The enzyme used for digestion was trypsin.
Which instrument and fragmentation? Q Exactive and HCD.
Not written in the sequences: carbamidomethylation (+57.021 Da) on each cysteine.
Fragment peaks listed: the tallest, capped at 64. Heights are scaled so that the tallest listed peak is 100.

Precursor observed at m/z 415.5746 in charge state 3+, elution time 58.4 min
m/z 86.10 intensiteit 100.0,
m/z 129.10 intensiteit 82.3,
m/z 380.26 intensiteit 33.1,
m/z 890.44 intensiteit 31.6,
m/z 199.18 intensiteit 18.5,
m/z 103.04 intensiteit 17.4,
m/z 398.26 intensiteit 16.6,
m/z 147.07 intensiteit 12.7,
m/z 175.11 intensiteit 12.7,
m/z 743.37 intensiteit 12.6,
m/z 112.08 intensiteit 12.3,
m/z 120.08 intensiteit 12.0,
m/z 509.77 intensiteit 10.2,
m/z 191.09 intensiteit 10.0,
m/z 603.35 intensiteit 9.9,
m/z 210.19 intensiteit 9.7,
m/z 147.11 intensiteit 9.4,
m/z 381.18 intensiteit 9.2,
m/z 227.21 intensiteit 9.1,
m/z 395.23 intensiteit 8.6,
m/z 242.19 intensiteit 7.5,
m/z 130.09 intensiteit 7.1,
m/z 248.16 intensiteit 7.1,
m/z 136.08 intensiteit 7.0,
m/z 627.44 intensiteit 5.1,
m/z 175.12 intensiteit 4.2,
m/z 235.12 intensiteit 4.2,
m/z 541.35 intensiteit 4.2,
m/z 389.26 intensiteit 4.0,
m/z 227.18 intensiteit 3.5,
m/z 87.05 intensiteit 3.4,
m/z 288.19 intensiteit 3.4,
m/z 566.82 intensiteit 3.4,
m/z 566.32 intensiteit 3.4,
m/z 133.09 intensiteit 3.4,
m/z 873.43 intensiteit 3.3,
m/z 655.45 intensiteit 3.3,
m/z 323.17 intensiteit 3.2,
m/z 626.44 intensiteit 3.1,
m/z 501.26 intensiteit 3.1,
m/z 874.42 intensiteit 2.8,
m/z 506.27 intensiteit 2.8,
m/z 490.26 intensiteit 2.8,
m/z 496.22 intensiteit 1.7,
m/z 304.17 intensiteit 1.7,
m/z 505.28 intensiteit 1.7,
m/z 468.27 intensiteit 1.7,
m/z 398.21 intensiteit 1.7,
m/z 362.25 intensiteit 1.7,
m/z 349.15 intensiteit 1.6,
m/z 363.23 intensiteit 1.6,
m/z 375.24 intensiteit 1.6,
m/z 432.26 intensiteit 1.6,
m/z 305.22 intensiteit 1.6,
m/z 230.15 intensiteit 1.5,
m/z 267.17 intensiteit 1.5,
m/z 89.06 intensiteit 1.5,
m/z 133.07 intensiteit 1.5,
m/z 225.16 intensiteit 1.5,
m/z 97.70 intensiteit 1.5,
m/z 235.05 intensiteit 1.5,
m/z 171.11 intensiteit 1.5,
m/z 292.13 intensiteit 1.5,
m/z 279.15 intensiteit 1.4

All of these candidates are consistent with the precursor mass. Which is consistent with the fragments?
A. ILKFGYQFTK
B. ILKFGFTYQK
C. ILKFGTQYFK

The answer is A, ILKFGYQFTK. Matched b and y ions stand at 8 for A, 6 for B and 6 for C.

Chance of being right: 99%
Assignments:
86.10 → imm. L/I
129.10 → y1-H2O
890.44 → y7
199.18 → a2
743.37 → y6
120.08 → imm. F
509.77 → y8++
147.11 → y1
395.23 → y3
242.19 → int LK
130.09 → y1-NH3
248.16 → y2
136.08 → imm. Y
541.35 → b5-H2O
389.26 → int LKF
227.18 → b2
566.82 → y9++ M+1
566.32 → y9++
873.43 → y7-NH3
501.26 → y8-NH3++
506.27 → y4-NH3
496.22 → int FGYQ
505.28 → y4-H2O
349.15 → int GYQ
230.15 → y2-H2O
292.13 → int YQ